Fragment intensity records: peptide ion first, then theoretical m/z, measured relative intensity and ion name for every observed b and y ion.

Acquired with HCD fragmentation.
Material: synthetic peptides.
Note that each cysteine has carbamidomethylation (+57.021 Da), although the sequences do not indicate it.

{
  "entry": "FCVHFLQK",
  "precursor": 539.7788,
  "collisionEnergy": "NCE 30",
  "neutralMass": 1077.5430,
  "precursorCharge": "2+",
  "ms2": [[147.113, 5800, "y1"], [275.171, 1800, "y2"], [308.106, 8500, "b2"], [336.695, 600, "y5^2"], [386.229, 900, "y6^2"], [388.255, 2500, "y3"], [407.175, 1000, "b3"], [466.245, 5898, "y7^2"], [535.324, 5200, "y4"], [544.234, 4299, "b4"], [672.383, 8700, "y5"], [691.302, 3701, "b5"], [771.451, 9999, "y6"], [804.386, 4099, "b6"], [931.482, 3100, "y7"], [932.445, 2800, "b7"]]
}

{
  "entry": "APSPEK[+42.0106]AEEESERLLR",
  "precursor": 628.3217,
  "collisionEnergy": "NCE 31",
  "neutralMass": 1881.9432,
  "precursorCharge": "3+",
  "ms2": [[169.097, 1700, "b2"], [175.119, 600, "y1"], [256.129, 1100, "b3"], [387.235, 300, "y6^2"], [451.756, 400, "y7^2"], [516.278, 500, "y8^2"], [557.388, 200, "y4"], [580.799, 500, "y9^2"], [616.318, 2099, "y10^2"], [701.370, 3000, "y11^2"], [765.892, 1899, "y12^2"], [814.418, 9999, "y13^2"], [857.934, 7797, "y14^2"], [906.460, 900, "y15^2"]]
}

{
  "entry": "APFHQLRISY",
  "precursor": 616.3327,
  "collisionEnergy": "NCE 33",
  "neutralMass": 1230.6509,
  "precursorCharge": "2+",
  "ms2": [[169.097, 3100, "b2"], [182.081, 1500, "y1"], [269.113, 900, "y2"], [316.166, 600, "b3"], [390.224, 800, "y6^2"], [425.738, 2500, "b7^2"], [453.224, 1000, "b4"], [458.754, 9398, "y7^2"], [482.280, 600, "b8^2"], [525.796, 1200, "b9^2"], [532.288, 2300, "y8^2"], [538.298, 1800, "y4"], [580.814, 7099, "y9^2"], [651.382, 4499, "y5"], [694.367, 300, "b6"], [779.441, 9999, "y6"], [850.468, 400, "b7"], [916.500, 8700, "y7"], [963.552, 200, "b8"], [1063.568, 6098, "y8"], [1160.621, 700, "y9"]]
}

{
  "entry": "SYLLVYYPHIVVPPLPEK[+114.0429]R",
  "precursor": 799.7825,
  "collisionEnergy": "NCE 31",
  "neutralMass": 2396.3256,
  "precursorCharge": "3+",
  "ms2": [[175.119, 400, "y1"], [251.103, 4399, "b2"], [322.180, 400, "y4^2"], [364.187, 4299, "b3"], [417.257, 700, "y2"], [427.248, 600, "y6^2"], [475.775, 5000, "y7^2"], [477.271, 1400, "b4"], [576.339, 500, "b5"], [643.352, 1999, "y4"], [699.914, 700, "y11^2"], [748.441, 1899, "y12^2"], [756.436, 300, "y5"], [829.972, 600, "y13^2"], [853.489, 1999, "y6"], [911.504, 1300, "y14^2"], [950.542, 9999, "y7"], [961.038, 2600, "y15^2"], [1017.580, 2300, "y16^2"], [1049.610, 1800, "y8"], [1074.122, 1000, "y17^2"], [1148.679, 2300, "y9"], [1261.763, 600, "y10"], [1447.798, 600, "b12"], [1495.874, 300, "y12"]]
}